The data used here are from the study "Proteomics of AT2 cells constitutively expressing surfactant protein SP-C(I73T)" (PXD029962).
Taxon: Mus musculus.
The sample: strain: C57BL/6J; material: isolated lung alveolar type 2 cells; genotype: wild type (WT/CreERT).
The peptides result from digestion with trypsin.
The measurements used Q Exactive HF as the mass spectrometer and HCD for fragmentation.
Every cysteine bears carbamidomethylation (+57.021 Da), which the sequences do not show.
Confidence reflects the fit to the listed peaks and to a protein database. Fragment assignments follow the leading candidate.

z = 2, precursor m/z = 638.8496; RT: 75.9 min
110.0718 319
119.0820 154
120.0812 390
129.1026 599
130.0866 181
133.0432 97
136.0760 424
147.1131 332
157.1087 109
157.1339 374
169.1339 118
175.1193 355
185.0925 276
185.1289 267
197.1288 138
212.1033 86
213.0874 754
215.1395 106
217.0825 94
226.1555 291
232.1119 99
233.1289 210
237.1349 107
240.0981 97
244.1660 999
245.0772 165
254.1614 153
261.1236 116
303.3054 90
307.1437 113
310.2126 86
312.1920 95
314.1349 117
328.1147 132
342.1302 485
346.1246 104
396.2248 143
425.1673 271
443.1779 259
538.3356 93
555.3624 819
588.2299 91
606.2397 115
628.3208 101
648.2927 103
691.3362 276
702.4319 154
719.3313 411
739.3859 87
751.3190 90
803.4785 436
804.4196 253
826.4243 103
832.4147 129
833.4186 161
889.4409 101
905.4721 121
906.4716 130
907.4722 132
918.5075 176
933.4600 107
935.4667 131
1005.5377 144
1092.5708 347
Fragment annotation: imm F 120.0812, y1-H2O 157.1087, a2 157.1339, y1 175.1193, b2 185.1289, a3 244.1660, internal PVI 310.2126, y5-NH3 538.3356, y5 555.3624, y6 702.4319, y7 803.4785, y8 918.5075, y9 1005.5377, y10 1092.5708
Candidate peptides:
- LASSDTFPVIAR: 99%
Modifications: none; Calculated mass: 1275.6823 Da; From protein: Cyclin-dependent kinase inhibitor 1C (Cdkn1c, P49919); Species: Mus musculus; Neutral mass: 1275.685 Da; Residues whose order the peaks leave open: L1-A2, P8-A11